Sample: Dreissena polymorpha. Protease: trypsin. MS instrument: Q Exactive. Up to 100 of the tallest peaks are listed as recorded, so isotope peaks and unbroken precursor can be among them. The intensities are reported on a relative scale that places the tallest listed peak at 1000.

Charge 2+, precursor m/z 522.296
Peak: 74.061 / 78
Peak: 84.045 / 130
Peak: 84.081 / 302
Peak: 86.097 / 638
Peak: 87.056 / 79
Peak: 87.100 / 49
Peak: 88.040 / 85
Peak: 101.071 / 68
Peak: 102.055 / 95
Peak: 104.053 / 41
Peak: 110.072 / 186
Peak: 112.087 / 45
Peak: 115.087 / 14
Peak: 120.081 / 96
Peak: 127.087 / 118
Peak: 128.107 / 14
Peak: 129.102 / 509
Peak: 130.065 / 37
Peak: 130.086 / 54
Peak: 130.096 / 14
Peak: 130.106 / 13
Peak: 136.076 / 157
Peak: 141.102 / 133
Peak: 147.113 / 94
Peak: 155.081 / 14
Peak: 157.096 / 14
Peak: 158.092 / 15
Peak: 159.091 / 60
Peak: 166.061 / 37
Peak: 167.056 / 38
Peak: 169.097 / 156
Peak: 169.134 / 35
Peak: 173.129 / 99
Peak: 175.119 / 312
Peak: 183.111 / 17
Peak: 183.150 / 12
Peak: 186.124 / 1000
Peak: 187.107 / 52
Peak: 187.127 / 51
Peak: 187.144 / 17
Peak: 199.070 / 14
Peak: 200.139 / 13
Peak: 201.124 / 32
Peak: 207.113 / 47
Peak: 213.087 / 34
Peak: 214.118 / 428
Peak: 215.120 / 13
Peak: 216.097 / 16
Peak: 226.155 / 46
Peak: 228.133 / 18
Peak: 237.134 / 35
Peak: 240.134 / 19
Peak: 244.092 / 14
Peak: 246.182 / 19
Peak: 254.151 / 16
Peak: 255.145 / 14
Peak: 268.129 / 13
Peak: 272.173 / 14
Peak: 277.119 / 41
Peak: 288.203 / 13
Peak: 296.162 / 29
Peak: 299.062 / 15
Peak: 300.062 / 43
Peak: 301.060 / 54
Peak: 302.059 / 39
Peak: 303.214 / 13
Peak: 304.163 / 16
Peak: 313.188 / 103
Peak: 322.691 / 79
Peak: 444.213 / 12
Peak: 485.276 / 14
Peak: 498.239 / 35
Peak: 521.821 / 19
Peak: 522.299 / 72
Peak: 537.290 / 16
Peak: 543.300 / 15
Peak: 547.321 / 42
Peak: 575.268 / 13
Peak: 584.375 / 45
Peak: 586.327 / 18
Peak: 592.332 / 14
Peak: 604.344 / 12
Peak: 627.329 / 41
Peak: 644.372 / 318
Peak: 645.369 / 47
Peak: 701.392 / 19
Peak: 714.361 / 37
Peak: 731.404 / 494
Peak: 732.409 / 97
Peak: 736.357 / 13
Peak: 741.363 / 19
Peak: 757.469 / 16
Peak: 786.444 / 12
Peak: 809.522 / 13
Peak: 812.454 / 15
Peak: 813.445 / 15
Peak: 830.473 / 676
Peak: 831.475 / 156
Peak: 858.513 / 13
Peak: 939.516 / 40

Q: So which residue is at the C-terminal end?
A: Arginine (R).

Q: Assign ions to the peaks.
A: y1 +R 175.119; y2 +L 288.203; y5 +STA 547.321; y6 +P 644.372; y6 2+ 322.691; y7 +S 731.404; y8 +V 830.473; b2 +NV 214.118; b3 +V 313.188; y1-NH3 158.092; y8-NH3 813.445; b3-NH3 296.162; a1 87.056; a2 186.124; parent 2+ 522.299; int(VS-H2O) 169.097; int(VS) 187.107; T immonium 74.061; L/I immonium 86.097; R-NH3 immonium 112.087; L/I immonium isotope 87.100; a2 isotope 187.127; b2 isotope 215.120; y6 isotope 645.369; y7 isotope 732.409; y8 isotope 831.475

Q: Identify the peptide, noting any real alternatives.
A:
1) NVVSPSTALR - almost certain, 98%

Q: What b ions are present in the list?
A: b2 and b3.

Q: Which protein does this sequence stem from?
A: NADH dehydrogenase [ubiquinone] 1 beta subcomplex subunit 6 (DPMN_089876, A0A9D4QYL7), residues 119 to 128.

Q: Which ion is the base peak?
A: Ion: a2. m/z: 186.124. Corresponds to the first 2 residues (NV), charge 1+, minus CO.

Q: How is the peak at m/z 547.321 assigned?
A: At m/z 547.321: y5, corresponding to the last 5 residues (STALR), charge 1+.